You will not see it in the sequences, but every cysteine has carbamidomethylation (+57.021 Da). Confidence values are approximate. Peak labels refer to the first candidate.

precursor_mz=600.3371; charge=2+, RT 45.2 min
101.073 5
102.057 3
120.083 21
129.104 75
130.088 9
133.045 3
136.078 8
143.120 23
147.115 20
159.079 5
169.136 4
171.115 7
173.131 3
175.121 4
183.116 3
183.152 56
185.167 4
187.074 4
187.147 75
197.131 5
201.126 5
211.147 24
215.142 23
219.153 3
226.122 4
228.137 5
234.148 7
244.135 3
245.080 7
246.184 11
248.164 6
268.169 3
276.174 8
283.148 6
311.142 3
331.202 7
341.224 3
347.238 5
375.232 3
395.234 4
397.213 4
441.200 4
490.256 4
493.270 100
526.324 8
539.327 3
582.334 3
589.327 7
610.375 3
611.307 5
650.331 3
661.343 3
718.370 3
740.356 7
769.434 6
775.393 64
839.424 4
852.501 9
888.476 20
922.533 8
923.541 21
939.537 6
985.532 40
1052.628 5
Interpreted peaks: 493.27 [y9++] | 129.10 [y1-H2O+] | 187.15 [a2+] | 775.39 [y7+] | 183.15 [internal LP-CO] | 985.53 [y9+] | 211.15 [internal LP] | 143.12 [internal IG-CO] | 215.14 [b2+] | 147.12 [y1+] | 888.48 [y8+] | 246.18 [y2+] | 130.09 [y1-NH3+] | 171.12 [internal IG] | 589.33 [y5+] | 245.08 [internal DE] | 159.08 [internal GE-CO] | 197.13 [b2-H2O+] | 611.31 [internal PIGEVD] | 397.21 [internal PIGE] | 187.07 [internal GE] | 490.26 [y4+] | 718.37 [y6+] | 102.06 [imm(E)] | 268.17 [internal PIG] | 375.23 [y3+]
Call: TLPIGEVDEVK (prob. 0.99)
Mods: none; Share of listed intensity explained: 74%; From protein: Cell shape-determining protein MreC (mreC, A0AAW9K013); Location: 238-248; Species: Carnobacterium maltaromaticum; Measured neutral mass: 1198.660 Da

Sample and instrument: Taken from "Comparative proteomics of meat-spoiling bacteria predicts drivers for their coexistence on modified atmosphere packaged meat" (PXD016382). Conditions of this sample: material: bacterial cells; medium: meat simulation medium; time: exponential growth phase. enzyme=trypsin. Recorded with HCD fragmentation (instrument: Q Exactive HF-X).